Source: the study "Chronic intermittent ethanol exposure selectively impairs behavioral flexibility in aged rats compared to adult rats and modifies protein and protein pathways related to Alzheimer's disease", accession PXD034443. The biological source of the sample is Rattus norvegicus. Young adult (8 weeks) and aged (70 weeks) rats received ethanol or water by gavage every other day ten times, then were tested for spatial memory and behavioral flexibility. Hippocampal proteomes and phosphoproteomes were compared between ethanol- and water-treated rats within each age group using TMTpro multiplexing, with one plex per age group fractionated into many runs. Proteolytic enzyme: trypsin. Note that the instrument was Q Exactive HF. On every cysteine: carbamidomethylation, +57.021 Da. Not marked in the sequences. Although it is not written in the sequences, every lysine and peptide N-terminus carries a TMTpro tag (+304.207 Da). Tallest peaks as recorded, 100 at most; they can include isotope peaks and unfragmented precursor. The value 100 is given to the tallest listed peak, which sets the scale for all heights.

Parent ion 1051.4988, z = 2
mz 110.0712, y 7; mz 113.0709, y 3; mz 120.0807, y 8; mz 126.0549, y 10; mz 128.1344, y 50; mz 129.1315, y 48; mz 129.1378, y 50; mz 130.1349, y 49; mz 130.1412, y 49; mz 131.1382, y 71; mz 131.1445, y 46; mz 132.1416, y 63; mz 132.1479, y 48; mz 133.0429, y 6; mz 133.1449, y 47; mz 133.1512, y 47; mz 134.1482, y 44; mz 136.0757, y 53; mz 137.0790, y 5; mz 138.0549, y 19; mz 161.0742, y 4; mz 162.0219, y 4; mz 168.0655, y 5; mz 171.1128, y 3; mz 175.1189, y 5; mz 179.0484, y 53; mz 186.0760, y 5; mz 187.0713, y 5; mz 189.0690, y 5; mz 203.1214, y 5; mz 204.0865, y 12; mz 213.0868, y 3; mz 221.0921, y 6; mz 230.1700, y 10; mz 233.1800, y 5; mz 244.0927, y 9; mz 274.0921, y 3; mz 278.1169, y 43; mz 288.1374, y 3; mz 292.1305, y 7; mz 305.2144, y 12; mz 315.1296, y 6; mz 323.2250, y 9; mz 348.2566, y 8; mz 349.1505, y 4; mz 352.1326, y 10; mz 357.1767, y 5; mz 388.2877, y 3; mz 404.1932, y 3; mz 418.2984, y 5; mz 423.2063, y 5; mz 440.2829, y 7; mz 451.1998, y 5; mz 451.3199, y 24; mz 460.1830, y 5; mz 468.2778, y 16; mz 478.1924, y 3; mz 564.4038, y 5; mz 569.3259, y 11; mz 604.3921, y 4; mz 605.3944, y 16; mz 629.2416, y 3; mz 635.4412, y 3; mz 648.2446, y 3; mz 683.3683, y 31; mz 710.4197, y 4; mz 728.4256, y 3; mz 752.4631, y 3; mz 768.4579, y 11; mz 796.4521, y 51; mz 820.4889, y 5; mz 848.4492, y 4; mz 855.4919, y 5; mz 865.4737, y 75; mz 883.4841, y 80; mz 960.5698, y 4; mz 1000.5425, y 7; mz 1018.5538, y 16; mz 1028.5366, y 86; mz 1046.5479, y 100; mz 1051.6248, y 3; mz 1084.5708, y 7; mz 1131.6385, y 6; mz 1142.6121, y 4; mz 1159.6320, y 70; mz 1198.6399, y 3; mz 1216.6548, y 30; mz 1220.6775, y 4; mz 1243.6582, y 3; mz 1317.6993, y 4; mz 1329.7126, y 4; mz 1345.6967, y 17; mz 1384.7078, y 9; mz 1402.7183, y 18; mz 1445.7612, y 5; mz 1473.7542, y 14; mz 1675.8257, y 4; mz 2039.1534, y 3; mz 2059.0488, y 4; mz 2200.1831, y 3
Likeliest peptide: YTNLSYIGEGAYGMVC (secure, 99%)
Modifications: only the fixed ones | Chemical formula: C87[13C]7H141N19[15N]2O29S2 | Mass error: +0.4 ppm | Intensity explained: 85% | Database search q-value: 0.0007 | Measured neutral mass: 2100.983 Da
Annotated peaks: 179.0484 = y1, 278.1169 = y2, 629.2416 = y5, 468.2778 = b1, 569.3259 = b2, 683.3683 = b3, 796.4521 = b4, 883.4841 = b5, 1046.5479 = b6, 1159.6320 = b7, 1216.6548 = b8, 1345.6967 = b9, 1402.7183 = b10, 1473.7542 = b11, 865.4737 = b5-18, 1028.5366 = b6-18, 1142.6121 = b7-17, 1198.6399 = b8-18, 1384.7078 = b10-18, 1675.8257 = b13-18, 440.2829 = a1, 768.4579 = a4, 855.4919 = a5, 1018.5538 = a6, 1131.6385 = a7, 1317.6993 = a9, 1445.7612 = a11, 161.0742 = int GM-28, 171.1128 = int IG, 187.0713 = int GE, 189.0690 = int GM, 221.0921 = int YG, 244.0927 = int GEG, 288.1374 = int GMV, 292.1305 = int GAY, 315.1296 = int GEGA, 349.1505 = int GAYG, 352.1326 = int YGM, 357.1767 = int IGEG, 451.1998 = int YGMV, 133.0429 = immonium C(cam), 136.0757 = immonium Y, 305.2144 = tag ion, 128.1344 = reporter, 129.1315 = reporter, 129.1378 = reporter, 130.1349 = reporter, 130.1412 = reporter, 131.1382 = reporter, 131.1445 = reporter, 132.1416 = reporter, 132.1479 = reporter, 133.1449 = reporter, 133.1512 = reporter, 134.1482 = reporter, 137.0790 = immonium Y M+1